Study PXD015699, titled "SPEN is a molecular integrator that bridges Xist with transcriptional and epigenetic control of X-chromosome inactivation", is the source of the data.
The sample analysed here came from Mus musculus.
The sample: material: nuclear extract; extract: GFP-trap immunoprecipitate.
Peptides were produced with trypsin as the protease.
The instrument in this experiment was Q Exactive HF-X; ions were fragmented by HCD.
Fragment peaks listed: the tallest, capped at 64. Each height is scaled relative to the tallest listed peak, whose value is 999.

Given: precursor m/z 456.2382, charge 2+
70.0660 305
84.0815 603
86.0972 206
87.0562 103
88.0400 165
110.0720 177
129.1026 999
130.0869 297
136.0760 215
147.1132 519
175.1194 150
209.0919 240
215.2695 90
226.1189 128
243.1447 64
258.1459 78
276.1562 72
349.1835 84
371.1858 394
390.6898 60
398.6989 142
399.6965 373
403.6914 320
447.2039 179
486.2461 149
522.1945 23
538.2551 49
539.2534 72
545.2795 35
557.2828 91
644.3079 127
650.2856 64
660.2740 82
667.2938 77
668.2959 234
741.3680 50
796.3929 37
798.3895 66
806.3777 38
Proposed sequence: LGPSAHSSR, very high
Elemental formula: C37H62N14O13; Mass error: -0.3 ppm; Backbone bonds with an ion: 7 of 8; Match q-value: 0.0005; Protein: Lysine-specific demethylase 6B (Kdm6b, Q5NCY0); Precursor neutral mass: 910.462 Da; Stretches of unproven order: none
Annotation: 175.1194 -> y1; 349.1835 -> y3; 486.2461 -> y4; 557.2828 -> y5; 644.3079 -> y6; 741.3680 -> y7; 371.1858 -> y7++; 798.3895 -> y8; 399.6965 -> y8++; 390.6898 -> y8-H2O++; 545.2795 -> b6-H2O; 70.0660 -> Imm-P; 86.0972 -> Imm-L/I; 110.0720 -> Imm-H